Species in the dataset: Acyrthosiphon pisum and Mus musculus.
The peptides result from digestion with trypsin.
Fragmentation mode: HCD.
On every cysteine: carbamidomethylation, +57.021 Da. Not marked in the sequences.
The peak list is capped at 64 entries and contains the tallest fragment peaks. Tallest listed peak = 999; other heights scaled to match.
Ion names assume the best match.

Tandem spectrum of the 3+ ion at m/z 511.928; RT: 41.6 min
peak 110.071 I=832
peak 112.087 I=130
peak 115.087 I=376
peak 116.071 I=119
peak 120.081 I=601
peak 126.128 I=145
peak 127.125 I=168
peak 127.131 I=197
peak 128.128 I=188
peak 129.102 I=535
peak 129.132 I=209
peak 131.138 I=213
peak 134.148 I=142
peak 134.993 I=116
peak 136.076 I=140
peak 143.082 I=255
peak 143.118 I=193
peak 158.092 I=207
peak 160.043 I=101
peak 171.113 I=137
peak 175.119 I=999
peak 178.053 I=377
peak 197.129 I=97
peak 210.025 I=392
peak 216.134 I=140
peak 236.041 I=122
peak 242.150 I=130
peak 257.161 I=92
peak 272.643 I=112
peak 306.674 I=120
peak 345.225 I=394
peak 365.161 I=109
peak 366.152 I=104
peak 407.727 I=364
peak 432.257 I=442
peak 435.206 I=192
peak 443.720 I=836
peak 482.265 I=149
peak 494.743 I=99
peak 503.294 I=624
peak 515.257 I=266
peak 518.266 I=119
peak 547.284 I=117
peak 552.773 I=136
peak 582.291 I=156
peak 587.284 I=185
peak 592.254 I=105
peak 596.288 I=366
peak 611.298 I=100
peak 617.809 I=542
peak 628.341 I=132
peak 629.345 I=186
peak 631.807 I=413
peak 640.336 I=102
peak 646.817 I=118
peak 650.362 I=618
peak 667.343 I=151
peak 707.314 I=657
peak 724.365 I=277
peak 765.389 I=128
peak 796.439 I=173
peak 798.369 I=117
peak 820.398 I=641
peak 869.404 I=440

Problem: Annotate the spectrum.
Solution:
| m/z | ion |
|---|---|
| 175.119 | y1 |
| 707.314 | y6 |
| 820.398 | y7 |
| 345.225 | y3 |
| 115.087 | a2 |
| 143.082 | b2 |
| 158.092 | y1-NH3 |
| 112.087 | immonium R-NH3 |
| 242.150 | b3 |
| 518.266 | y9++ |
| 646.817 | y12++ |
| 547.284 | y5 |
| 611.298 | y11++ |

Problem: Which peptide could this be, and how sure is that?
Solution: AAVAADSKICSDIGR
Estimated probability: 99%
Another precursor seems to contribute: ACRRLNDFASAVR [z=3] - y4 432.257, y5 503.294, y6 650.362, y7 765.389